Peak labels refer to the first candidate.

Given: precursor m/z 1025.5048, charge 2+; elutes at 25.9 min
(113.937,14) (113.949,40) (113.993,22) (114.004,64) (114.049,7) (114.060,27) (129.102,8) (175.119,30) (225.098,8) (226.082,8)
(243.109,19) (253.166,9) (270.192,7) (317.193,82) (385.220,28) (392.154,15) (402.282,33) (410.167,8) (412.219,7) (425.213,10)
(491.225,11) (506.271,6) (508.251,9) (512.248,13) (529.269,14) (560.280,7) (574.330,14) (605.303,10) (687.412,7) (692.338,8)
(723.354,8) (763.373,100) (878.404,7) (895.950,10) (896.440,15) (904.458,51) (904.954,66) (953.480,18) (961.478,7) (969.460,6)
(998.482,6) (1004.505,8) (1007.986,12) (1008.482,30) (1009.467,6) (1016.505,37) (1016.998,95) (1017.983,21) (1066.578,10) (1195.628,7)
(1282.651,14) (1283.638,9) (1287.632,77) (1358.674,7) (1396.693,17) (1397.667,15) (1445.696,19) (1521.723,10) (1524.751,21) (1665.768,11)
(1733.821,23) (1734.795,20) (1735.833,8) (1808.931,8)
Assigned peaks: 175.119 (y1), 253.166 (b2-NH3), 270.192 (b2), 317.193 (y3), 385.220 (b3), 425.213 (b4-NH3), 512.248 (y5-NH3), 529.269 (y5), 605.303 (b5), 692.338 (y6), 723.354 (y15²⁺), 763.373 (y7), 878.404 (y8), 1016.505 (precursor-H2O²⁺), 1016.998 (precursor-NH3²⁺), 1287.632 (b13), 1358.674 (b14), 1445.696 (y15), 1521.723 (b15), 1665.768 (y17), 1733.821 (b17)
Peptide candidates:
1. LRDGYPGSAALADAYPDAAR (confidence 90%)
Chemical formula: C89H136N26O30; Theoretical neutral mass: 2048.9916 Da; Precursor error: +1.7 ppm; Matched intensity: 46%; Backbone bonds with an ion: 9 of 19; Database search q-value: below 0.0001; Organism: Akkermansia muciniphila; Precursor neutral mass: 2048.995 Da; Order not shown by the fragments: L1-R2, G4-Y5, P6-A12, P16-D17

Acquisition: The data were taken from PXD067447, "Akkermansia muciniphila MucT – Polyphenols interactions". Sample species: Akkermansia muciniphila ATCC BAA-835. Experimental condition: strain: MucT (ATCC BAA-835); material: cells; medium: basal medium; treatment: vehicle control; time: 21 h. Proteolysis was carried out with trypsin. Instrument: Orbitrap Exploris 480; fragmentation: HCD.